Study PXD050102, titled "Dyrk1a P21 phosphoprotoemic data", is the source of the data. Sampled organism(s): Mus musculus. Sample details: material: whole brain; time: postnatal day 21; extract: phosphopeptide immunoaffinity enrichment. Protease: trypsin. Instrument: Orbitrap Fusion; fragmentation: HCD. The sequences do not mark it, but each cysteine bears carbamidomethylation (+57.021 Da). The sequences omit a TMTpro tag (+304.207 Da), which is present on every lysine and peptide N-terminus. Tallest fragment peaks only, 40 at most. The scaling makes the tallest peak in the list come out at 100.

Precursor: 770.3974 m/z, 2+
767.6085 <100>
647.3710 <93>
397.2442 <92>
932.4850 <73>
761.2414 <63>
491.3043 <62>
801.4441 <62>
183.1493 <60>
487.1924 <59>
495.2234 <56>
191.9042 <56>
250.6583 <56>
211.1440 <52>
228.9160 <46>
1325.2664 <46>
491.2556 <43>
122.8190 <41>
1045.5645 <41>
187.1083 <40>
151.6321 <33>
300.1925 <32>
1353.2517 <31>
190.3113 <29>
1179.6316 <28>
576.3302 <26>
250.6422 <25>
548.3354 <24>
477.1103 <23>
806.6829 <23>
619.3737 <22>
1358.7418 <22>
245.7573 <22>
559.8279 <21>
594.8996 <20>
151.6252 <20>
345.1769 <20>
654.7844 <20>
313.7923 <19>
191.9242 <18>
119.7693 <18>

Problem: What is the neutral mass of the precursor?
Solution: 1538.780 Da, where the mass equals 2 times (m/z − 1.00728).

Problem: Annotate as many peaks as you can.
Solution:
495.2234,y_4
576.3302,b_3 +PSS
647.3710,b_4 +A
801.4441,b_6 +PG
932.4850,b_7 +M
1045.5645,b_8 +L
187.1083,y_2-98
300.1925,y_3-98
397.2442,y_4-98
548.3354,a_3
619.3737,a_4

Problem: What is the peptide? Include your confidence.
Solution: PSSAPGMLPLS[Phospho]V
Confidence: 0.99
Also possible: -